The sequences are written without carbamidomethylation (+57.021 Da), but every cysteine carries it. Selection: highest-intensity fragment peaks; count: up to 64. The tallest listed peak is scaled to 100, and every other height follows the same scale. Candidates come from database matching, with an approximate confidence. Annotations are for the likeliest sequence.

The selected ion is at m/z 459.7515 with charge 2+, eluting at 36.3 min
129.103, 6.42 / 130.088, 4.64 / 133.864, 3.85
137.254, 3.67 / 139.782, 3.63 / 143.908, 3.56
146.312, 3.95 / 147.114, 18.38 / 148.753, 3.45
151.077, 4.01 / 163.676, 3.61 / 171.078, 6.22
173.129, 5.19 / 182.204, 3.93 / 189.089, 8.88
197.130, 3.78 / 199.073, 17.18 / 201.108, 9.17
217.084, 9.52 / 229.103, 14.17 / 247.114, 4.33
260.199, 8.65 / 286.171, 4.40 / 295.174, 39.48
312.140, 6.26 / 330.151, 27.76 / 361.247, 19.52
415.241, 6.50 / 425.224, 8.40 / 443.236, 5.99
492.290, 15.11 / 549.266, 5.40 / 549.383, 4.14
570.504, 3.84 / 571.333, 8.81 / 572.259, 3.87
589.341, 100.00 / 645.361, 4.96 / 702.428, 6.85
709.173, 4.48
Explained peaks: 129.103 -> y1-H2O, 130.088 -> y1-NH3, 147.114 -> y1, 189.089 -> a2, 199.073 -> b2-H2O, 201.108 -> internal PM-CO, 217.084 -> b2, 229.103 -> internal PM, 260.199 -> y2, 286.171 -> y5-H2O 2+, 295.174 -> y5 2+, 312.140 -> internal PMT-H2O, 330.151 -> internal PMT, 361.247 -> y3, 443.236 -> internal IPMT, 492.290 -> y4, 571.333 -> y5-H2O, 589.341 -> y5, 702.428 -> y6
Match: ESIPMTLK
Match confidence: 99%
Modifications: none; Theoretical neutral mass: 917.4892 Da; Share of listed intensity explained: 78%; Bonds covered: 6 of 7; Source protein: Mediator of RNA polymerase II transcription subunit 29 (LOC113499686, A0A7E5W6A8); Taxon: Trichoplusia ni

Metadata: Taxon: Trichoplusia ni. The sample: strain: High Five cells; material: purified recombinant human UBR4/KCMF1/CALM1 complex with copurified insect proteins; extract: HisTrap affinity and size-exclusion purification. Digested with trypsin. Note that the data were acquired on Orbitrap Exploris 480 with HCD fragmentation.